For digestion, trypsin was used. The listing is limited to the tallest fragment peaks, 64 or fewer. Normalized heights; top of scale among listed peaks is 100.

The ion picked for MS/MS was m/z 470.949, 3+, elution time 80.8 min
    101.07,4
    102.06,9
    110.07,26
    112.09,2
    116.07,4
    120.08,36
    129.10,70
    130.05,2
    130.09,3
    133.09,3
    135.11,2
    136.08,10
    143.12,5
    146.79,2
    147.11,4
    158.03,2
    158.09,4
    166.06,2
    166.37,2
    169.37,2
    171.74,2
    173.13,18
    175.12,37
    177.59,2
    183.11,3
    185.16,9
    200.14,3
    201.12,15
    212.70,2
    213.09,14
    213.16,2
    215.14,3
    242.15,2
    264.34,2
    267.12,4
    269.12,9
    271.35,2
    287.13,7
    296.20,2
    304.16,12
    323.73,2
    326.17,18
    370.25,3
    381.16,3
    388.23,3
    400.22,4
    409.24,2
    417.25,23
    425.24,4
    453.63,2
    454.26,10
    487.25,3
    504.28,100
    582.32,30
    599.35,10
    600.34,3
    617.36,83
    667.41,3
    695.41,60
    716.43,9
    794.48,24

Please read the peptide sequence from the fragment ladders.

Taking the precursor at m/z 470.949 with its charge of 3+, we get a neutral mass of 1409.825 Da.

y series (read from the C-terminus; start 19.018, water plus a proton):
y1 175.12: +156.10 = R
y2 304.16: +129.04 = E
y3 417.25: +113.09 = L/I
y4 504.28: +87.03 = S
y5 617.36: +113.08 = L/I
y6 716.43: +99.07 = V
Last y ion to whole peptide (MH+): 694.40 = a stretch of undetermined residues

b ladder from the N-terminus, baseline proton = 1.007:
b? 242.15: +241.14 = perhaps L/I + Q (order unknown)
b? 370.25: +128.10 = K
b? 582.32: +212.07 = perhaps D + P (order unknown)
b? 695.41: +113.09 = L/I
b? 794.48: +99.07 = V

Result: <gap 241.14>K<gap 212.07>LVLSLER, incomplete where a mass is shown. Read L as L or I.

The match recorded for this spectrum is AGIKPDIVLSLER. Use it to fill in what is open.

241.14: AGI, 241.143 by calculation
212.07: PD, 212.080 by calculation
Whole peptide: calculated 1409.824 Da, measured 1409.825.

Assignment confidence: 99%
Marked peaks: a2+ 101.07, imm. E 102.06, imm. R-NH3 112.09, y1-NH3+ 158.09, internal LS-CO 173.13, y1+ 175.12, internal LS-H2O 183.11, internal IV-CO 185.16, internal LS 201.12, internal PD 213.09, internal IV 213.16, b3+ 242.15, y2-NH3+ 287.13, y2+ 304.16, internal PDI 326.17, b4+ 370.25, y3-NH3+ 400.22, y3+ 417.25, internal PDIV 425.24, internal IKPD 454.26, y4-NH3+ 487.25, y4+ 504.28, b6+ 582.32, y5-H2O+ 599.35, y5-NH3+ 600.34, y5+ 617.36, a7+ 667.41, b7+ 695.41, y6+ 716.43, b8+ 794.48